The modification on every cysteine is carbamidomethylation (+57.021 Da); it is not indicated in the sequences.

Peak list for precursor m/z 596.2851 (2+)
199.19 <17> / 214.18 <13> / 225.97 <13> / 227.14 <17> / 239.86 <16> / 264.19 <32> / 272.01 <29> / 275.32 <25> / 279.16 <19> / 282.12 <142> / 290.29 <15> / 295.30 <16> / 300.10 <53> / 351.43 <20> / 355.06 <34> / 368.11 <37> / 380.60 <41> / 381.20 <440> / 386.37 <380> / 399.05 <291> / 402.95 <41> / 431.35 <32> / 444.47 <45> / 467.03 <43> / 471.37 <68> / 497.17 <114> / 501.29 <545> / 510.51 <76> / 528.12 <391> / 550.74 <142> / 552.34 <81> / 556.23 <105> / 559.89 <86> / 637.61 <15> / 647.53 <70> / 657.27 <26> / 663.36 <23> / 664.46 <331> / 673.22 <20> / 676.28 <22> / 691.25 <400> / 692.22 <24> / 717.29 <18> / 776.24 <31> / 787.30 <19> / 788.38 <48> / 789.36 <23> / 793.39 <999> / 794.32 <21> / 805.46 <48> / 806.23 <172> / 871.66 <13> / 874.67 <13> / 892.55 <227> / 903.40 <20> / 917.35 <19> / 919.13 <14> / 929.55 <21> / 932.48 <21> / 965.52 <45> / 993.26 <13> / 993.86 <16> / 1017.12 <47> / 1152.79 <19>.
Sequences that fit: {"[+27.9949]-VATVEYDPNR": "very likely"}
Mods: formylation on the N-terminus | Theoretical neutral mass: 1190.5568 Da | Precursor mass error: -0.9 ppm | Intensity explained: 76% | Backbone bonds with an ion: 7 of 9 | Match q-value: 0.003 | Precursor neutral mass: 1190.556 Da | Residues whose order the peaks leave open: V1-A2, N9-R10
Fragment annotation:
199.19 <17> "none" / 214.18 <13> "none" / 225.97 <13> "none" / 227.14 <17> "none" / 239.86 <16> "none" / 264.19 <32> "none" / 272.01 <29> "none" / 275.32 <25> "none" / 279.16 <19> "none" / 282.12 <142> "b(3)-H2O+" / 290.29 <15> "none" / 295.30 <16> "none" / 300.10 <53> "b(3)+" / 351.43 <20> "none" / 355.06 <34> "none" / 368.11 <37> "y(3)-H2O+" / 380.60 <41> "none" / 381.20 <440> "b(4)-H2O+" / 386.37 <380> "y(3)+" / 399.05 <291> "b(4)+" / 402.95 <41> "none" / 431.35 <32> "none" / 444.47 <45> "none" / 467.03 <43> "none" / 471.37 <68> "none" / 497.17 <114> "y(8)++" / 501.29 <545> "y(4)+" / 510.51 <76> "none" / 528.12 <391> "b(5)+" / 550.74 <142> "none" / 552.34 <81> "none" / 556.23 <105> "none" / 559.89 <86> "none" / 637.61 <15> "none" / 647.53 <70> "none" / 657.27 <26> "none" / 663.36 <23> "a(6)+" / 664.46 <331> "y(5)+" / 673.22 <20> "none" / 676.28 <22> "none" / 691.25 <400> "b(6)+" / 692.22 <24> "b(6)+ M+1" / 717.29 <18> "none" / 776.24 <31> "y(6)-NH3+" / 787.30 <19> "none" / 788.38 <48> "b(7)-H2O+" / 789.36 <23> "b(7)-H2O+ M+1" / 793.39 <999> "y(6)+" / 794.32 <21> "y(6)+ M+1" / 805.46 <48> "none" / 806.23 <172> "b(7)+" / 871.66 <13> "none" / 874.67 <13> "none" / 892.55 <227> "y(7)+" / 903.40 <20> "b(8)+" / 917.35 <19> "none" / 919.13 <14> "none" / 929.55 <21> "none" / 932.48 <21> "none" / 965.52 <45> "none" / 993.26 <13> "none" / 993.86 <16> "none" / 1017.12 <47> "none" / 1152.79 <19> "none".

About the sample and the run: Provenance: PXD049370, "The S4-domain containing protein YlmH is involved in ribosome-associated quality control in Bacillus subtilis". The biological source of the sample is Bacillus subtilis subsp. subtilis str. 168. Experimental condition: strain: 168; material: cells; medium: LB; extract: anti-FLAG affinity pull-down, in-gel tryptic digest. The peptides come from proteins digested with trypsin. Source instrument: Q Exactive Plus. Fragment tolerance: 0.5 m/z.